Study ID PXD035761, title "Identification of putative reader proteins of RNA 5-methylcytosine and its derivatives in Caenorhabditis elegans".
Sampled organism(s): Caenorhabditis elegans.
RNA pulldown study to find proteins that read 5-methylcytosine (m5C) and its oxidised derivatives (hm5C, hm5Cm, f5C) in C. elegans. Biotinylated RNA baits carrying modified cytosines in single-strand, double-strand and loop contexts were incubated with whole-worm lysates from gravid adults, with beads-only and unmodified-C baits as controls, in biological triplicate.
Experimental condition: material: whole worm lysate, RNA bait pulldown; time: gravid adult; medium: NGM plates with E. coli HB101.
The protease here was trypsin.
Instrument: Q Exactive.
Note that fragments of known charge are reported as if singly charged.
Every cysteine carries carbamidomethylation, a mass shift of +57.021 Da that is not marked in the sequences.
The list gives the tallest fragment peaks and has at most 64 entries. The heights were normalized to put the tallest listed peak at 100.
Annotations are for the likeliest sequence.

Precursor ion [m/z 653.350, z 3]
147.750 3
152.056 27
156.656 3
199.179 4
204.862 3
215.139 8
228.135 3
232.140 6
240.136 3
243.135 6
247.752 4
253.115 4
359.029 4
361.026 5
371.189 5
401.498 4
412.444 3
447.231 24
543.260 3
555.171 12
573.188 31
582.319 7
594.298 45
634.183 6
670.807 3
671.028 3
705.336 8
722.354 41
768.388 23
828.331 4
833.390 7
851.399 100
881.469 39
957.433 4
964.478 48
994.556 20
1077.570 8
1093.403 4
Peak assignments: 215.139 (internal IE-CO); 232.140 (y2); 240.136 (b2); 243.135 (internal IE); 371.189 (internal IEQ); 447.231 (y4); 582.319 (b6); 594.298 (y5); 705.336 (y6-NH3); 722.354 (y6); 768.388 (b8); 833.390 (y7-H2O); 851.399 (y7); 881.469 (b9); 964.478 (y8); 994.556 (b10); 1077.570 (y9)
Match: (pyro)-QKTAAVDALLIEQFNTGR [0.99]
Modifications: cyclisation to pyroglutamate on the N-terminus
Elemental formula: C86H140N24O28
Organism: Caenorhabditis elegans
Measured neutral mass: 1957.028 Da
Order not fixed by the main ion series: Q1-K2, T3-V6, D7-A8, N15-T16, G17-R18